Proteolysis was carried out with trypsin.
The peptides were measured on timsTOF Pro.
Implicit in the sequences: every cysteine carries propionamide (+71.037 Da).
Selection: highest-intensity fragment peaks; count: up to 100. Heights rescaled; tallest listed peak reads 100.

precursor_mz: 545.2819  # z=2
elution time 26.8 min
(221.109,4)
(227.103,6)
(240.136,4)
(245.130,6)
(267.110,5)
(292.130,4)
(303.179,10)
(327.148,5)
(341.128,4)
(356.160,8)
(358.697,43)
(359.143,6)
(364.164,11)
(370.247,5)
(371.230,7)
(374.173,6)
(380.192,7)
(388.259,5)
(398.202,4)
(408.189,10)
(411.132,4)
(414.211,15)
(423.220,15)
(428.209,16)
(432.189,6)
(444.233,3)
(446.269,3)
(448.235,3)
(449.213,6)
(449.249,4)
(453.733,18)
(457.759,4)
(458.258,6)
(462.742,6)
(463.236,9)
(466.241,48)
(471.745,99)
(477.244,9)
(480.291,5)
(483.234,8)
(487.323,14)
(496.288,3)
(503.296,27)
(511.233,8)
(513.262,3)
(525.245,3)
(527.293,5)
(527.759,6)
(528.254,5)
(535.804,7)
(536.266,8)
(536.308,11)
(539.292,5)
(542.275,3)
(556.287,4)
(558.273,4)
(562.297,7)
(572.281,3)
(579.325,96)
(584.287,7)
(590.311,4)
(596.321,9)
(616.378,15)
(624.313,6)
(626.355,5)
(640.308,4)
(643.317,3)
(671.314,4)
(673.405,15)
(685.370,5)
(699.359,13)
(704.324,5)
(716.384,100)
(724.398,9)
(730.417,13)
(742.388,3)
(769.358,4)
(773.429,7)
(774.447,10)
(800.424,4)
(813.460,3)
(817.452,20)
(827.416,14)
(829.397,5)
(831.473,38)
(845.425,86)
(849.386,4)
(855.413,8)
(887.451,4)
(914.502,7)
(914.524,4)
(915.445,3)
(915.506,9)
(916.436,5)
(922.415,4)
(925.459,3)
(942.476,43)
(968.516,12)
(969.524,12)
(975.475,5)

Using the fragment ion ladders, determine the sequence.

The neutral mass is 1088.549 Da for the 2+ precursor at m/z 545.2819.

We read the y series from the C-terminus, starting from water plus a proton (19.018):
y2 303.179: +284.161 = a mass that would fit Q + R
y3 466.241: +163.062 = Y
y4 579.325: +113.084 = L/I
y5 716.384: +137.059 = H
y6 845.425: +129.041 = E
y7 942.476: +97.051 = P
Whole peptide (MH+) minus the last y ion: 147.08 = F

b ladder, read from the N-terminal end, beginning with a proton (1.007):
b2 245.130: +244.123 = a mass that would fit F + P, or L/I + M
b3 374.173: +129.043 = E
b4 511.233: +137.060 = H
b5 624.313: +113.080 = L/I
b7 915.445: +291.132 = a mass that would fit Q + Y
Subtract the last b ion from the whole peptide (MH+, less water): 156.10 = R

Joining the ladders at b 915.445 and y 303.179: 128.06 = Q

FPEHLYQR is the matched peptide, and its calculated mass is 1088.540 Da. Telling L from I takes more than these masses.

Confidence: firm, 99%
Ion assignments: 716.384: y5 | 471.745: y7²⁺ | 579.325: y4 | 845.425: y6 | 466.241: y3 | 942.476: y7 | 358.697: y5²⁺ | 423.220: y6²⁺ | 414.211: y6-H2O²⁺ | 827.416: y6-H2O | 699.359: y5-NH3 | 364.164: int(PEH) | 303.179: y2 | 596.321: a5 | 463.236: y7-NH3²⁺ | 477.244: int(PEHL) | 511.233: b4 | 536.266: prec-H2O²⁺ | 356.160: b3-H2O | 483.234: a4 | 380.192: int(EHL) | 562.297: y4-NH3 | 374.173: b3 | 227.103: int(PE) | 245.130: b2 | 624.313: b5 | 449.213: y3-NH3 | 462.742: y7-H2O²⁺ | 267.110: int(EH) | 292.130: int(YQ) | 640.308: int(PEHLY) | 769.358: b6-H2O | 887.451: a7 | 448.235: y3-H2O | 542.275: int(HLYQ) | 915.445: b7 | 925.459: y7-NH3